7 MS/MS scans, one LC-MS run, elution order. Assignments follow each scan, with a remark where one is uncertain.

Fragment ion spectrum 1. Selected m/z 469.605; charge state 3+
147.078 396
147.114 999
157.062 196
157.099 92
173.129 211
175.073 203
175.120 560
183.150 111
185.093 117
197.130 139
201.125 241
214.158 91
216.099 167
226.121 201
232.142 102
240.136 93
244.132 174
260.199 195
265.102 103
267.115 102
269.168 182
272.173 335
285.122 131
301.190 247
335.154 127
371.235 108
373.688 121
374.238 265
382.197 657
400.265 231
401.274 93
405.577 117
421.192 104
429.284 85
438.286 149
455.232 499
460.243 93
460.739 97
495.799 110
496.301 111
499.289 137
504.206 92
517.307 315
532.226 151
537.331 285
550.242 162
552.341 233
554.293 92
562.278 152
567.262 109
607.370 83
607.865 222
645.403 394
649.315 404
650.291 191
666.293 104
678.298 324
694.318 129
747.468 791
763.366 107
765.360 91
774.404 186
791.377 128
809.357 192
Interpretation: SSQLDKPIHKPR selected as M+1
Estimated probability: 0.99
Not ruled out: n/a
Formula: C61H104N20O18; Cleavages seen: 9 of 11; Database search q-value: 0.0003
Fragment ions:
mz,ion
147.078,a2
157.062,b2-H2O
175.073,b2
175.120,y1
269.168,y4 2+
272.173,y2
285.122,b3-H2O
374.238,y6 2+
400.265,y3
438.286,y7 2+
495.799,y8 2+
496.301,y8 2+ iso1
537.331,y4
552.341,y9 2+
607.370,y10-H2O 2+
747.468,y6

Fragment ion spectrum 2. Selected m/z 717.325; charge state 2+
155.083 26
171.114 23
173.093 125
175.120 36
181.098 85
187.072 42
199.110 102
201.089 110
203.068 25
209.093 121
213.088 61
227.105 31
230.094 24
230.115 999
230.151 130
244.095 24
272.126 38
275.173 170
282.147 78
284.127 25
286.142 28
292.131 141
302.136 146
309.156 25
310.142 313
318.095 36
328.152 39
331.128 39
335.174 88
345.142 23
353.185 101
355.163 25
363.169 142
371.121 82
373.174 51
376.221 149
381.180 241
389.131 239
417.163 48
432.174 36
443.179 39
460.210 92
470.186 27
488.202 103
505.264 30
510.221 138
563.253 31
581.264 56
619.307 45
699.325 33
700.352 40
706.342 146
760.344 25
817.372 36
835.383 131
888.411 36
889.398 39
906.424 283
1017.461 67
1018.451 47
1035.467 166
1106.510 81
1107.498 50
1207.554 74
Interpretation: EPTAEAESNETKQ
Estimated probability: 0.75
Not ruled out: n/a
Fragment ions:
mz,ion
155.083,internal TA-H2O
173.093,internal TA
199.110,a2
201.089,internal AE
209.093,b2-H2O
227.105,b2
230.151,internal TK
244.095,internal NE
272.126,internal AEA
275.173,y2
284.127,internal TAE-H2O
302.136,internal TAE
310.142,b3-H2O
328.152,b3
331.128,internal ESN
345.142,internal NET
373.174,internal TAEA
376.221,y3
381.180,b4-H2O
417.163,internal EAES
432.174,internal SNET
505.264,y4
510.221,b5-H2O
581.264,b6-H2O
619.307,y5
706.342,y6
817.372,y7-H2O
835.383,y7
888.411,y8-H2O
889.398,y8-NH3
906.424,y8
1017.461,y9-H2O
1035.467,y9
1106.510,y10
1207.554,y11

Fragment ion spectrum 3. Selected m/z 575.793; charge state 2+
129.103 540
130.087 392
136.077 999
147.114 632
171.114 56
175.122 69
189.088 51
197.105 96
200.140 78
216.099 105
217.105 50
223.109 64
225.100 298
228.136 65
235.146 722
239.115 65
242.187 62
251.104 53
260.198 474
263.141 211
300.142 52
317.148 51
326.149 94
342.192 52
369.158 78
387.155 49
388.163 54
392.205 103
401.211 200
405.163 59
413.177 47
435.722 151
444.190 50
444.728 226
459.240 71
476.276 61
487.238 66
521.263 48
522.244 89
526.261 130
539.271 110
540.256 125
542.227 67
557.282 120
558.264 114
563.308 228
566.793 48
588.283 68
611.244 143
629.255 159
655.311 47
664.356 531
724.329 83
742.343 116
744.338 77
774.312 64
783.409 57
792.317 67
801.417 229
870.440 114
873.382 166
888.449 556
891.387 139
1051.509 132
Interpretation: VYSHTSSELK
Estimated probability: 0.75
Not ruled out: n/a
Fragment ions:
mz,ion
129.103,y1-H2O
130.087,y1-NH3
136.077,Imm-Y
147.114,y1
189.088,internal TS
197.105,internal SH-CO
223.109,internal YS-CO
225.100,internal SH
235.146,a2
239.115,internal HT
242.187,y2-H2O
251.104,internal YS
260.198,y2
263.141,b2
326.149,internal SHT
388.163,internal YSH
392.205,y7-H2O 2+
401.211,y7 2+
405.163,internal TSSE
413.177,internal SHTS
435.722,y8-H2O 2+
444.728,y8 2+
459.240,a4
476.276,y4
487.238,b4
526.261,y9 2+
563.308,y5
566.793,precursor-H2O 2+
588.283,b5
664.356,y6
744.338,b7-H2O
783.409,y7-H2O
801.417,y7
870.440,y8-H2O
873.382,b8-H2O
888.449,y8
891.387,b8
1051.509,y9

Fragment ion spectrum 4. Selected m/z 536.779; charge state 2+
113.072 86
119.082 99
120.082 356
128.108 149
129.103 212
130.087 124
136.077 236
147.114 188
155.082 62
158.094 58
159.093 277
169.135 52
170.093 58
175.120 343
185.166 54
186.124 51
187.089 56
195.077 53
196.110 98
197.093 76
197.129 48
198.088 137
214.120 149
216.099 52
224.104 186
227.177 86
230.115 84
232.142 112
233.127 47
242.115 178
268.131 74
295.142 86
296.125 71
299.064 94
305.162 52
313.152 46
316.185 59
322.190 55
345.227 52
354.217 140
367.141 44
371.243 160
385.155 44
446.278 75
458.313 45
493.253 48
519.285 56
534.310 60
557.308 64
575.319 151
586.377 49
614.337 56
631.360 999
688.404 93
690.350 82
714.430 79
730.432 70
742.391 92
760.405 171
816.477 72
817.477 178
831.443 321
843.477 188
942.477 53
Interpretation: [+26.0157]-NTAEPYPVR
Estimated probability: 0.90
Not ruled out: n/a
Cleavages seen: 6 of 8; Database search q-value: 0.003
Fragment ions:
mz,ion
113.072,a1
136.077,Imm-Y
158.094,y1-NH3
169.135,internal PV-CO
175.120,y1
197.129,internal PV
214.120,a2
224.104,b2-H2O
242.115,b2
295.142,b3-H2O
296.125,b3-NH3
313.152,b3
316.185,y5 2+
354.217,y3-NH3
371.243,y3
534.310,y4
614.337,y5-NH3
631.360,y5
742.391,y6-H2O
760.405,y6
831.443,y7

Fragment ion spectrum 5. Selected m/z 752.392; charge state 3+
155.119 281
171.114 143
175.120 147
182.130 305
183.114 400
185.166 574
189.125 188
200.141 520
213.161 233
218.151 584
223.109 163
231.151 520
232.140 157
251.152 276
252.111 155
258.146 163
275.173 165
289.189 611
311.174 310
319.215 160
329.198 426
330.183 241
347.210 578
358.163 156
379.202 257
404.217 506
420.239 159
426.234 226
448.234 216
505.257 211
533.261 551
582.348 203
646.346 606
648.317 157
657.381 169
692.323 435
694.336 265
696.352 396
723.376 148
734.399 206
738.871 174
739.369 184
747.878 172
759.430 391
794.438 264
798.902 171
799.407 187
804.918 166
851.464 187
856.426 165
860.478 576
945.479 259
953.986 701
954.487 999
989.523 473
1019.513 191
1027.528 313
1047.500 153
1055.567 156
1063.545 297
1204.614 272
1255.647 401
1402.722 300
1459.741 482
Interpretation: KAFPVNHGPTSQETLLEDAAK selected as M+2
Estimated probability: 0.99
Not ruled out: n/a
Formula: C99H157N27O33; Cleavages seen: 14 of 20; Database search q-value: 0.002; Species: Bombyx mori
Fragment ions:
mz,ion
182.130,b2-H2O
183.114,b2-NH3
200.141,b2
218.151,y2
252.111,internal NH
289.189,y3
311.174,internal PVN
319.215,a3
329.198,b3-H2O
330.183,b3-NH3
347.210,b3
358.163,internal LED
404.217,y4
426.234,b8 2+
448.234,internal PVNH
505.257,internal PVNHG
533.261,y5
646.346,y6
657.381,b6
738.871,b14-H2O 2+
739.369,b14-NH3 2+
747.878,b14 2+
759.430,y7
794.438,b7
798.902,y15 2+
799.407,y15 2+ iso1
851.464,b8
860.478,y8
945.479,y18-NH3 2+
953.986,y18 2+
954.487,y18 2+ iso1
989.523,y9
1027.528,y19 2+
1204.614,y11
1402.722,y13
1459.741,y14

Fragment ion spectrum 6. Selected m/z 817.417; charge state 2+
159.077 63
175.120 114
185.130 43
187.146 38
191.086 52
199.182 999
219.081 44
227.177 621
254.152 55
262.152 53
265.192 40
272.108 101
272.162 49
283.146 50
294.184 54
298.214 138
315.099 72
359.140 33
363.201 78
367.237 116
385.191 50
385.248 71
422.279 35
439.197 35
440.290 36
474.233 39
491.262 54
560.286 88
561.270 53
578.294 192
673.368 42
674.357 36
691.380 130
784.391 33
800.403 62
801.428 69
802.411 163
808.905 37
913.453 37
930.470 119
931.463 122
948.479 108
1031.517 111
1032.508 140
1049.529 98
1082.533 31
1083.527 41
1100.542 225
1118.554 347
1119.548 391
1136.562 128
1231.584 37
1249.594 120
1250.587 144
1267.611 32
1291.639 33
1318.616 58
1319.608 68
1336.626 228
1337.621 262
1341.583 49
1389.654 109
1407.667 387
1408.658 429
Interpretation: LIASMS[-18.0106]TEQLSQTSR
Estimated probability: 0.75
Not ruled out: LIASMST[-18.0106]EQLSQTSR [0.15]
Fragment ions (first sequence):
mz,ion
159.077,internal AS
175.120,y1
185.130,internal IA
191.086,internal SM-CO
199.182,a2
219.081,internal SM
227.177,b2
254.152,internal IAS-H2O
262.152,y2
272.162,internal IAS
298.214,b3
359.140,internal ASMS[-18.0106]
363.201,y3
367.237,b4-H2O
385.248,b4
474.233,y4-NH3
491.262,y4
560.286,y5-H2O
561.270,y5-NH3
578.294,y5
673.368,y6-H2O
674.357,y6-NH3
691.380,y6
801.428,y7-H2O
802.411,y7-NH3
808.905,precursor-NH3 2+
930.470,y8-H2O
931.463,y8-NH3
948.479,y8
1031.517,y9-H2O
1032.508,y9-NH3
1049.529,y9
1100.542,y10-H2O
1118.554,y10
1119.548,y10 iso1
1231.584,y11-H2O
1249.594,y11
1250.587,y11 iso1
1318.616,y12-H2O
1319.608,y12-NH3
1336.626,y12
1337.621,y12 iso1
1389.654,y13-H2O
1407.667,y13

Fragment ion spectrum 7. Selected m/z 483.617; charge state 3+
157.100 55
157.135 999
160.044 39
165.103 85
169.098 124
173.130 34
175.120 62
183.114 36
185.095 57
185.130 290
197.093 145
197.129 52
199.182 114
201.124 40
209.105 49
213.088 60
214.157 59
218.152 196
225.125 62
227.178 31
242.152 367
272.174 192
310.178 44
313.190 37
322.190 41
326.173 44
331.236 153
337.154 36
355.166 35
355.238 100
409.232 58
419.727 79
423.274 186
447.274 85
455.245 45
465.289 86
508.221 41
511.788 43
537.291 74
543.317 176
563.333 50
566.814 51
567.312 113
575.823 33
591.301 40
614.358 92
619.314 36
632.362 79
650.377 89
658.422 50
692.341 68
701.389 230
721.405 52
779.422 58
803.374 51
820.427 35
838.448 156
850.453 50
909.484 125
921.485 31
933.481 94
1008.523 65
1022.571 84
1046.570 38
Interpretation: ALLQLAHSAPDLAK selected as M+1
Estimated probability: 0.99
Not ruled out: n/a
Formula: C65H110N18O19; Cleavages seen: 10 of 13; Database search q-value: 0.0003
Fragment ions:
mz,ion
157.135,a2
169.098,internal AP
185.095,internal PD-CO
185.130,b2
199.182,internal LL-CO
201.124,y2-NH3
209.105,internal AH
213.088,internal PD
214.157,internal LQ-CO
218.152,y2
227.178,internal LL
242.152,internal LQ
313.190,internal QLA
322.190,internal LAH
326.173,internal PDL
331.236,y3
355.238,internal LLQ
409.232,b8-NH3 2+
419.727,y8 2+
455.245,y9 2+
511.788,y10 2+
543.317,y5
566.814,y11-H2O 2+
567.312,y11-H2O 2+ iso1
575.823,y11 2+
614.358,y6
632.362,y12 2+
701.389,y7
838.448,y8
909.484,y9
1022.571,y10

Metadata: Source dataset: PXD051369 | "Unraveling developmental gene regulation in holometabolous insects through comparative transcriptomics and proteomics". Source species: Bombyx mori. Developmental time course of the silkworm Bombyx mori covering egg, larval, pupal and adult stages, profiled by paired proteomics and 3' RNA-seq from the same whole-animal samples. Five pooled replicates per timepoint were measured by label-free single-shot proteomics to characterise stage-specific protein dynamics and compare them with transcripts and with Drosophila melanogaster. Sample details: material: whole animal; time: egg, freshly laid (white); stage: egg. The peptides result from digestion with trypsin. Peptides were fragmented with HCD and the spectra were recorded on Orbitrap Exploris 480.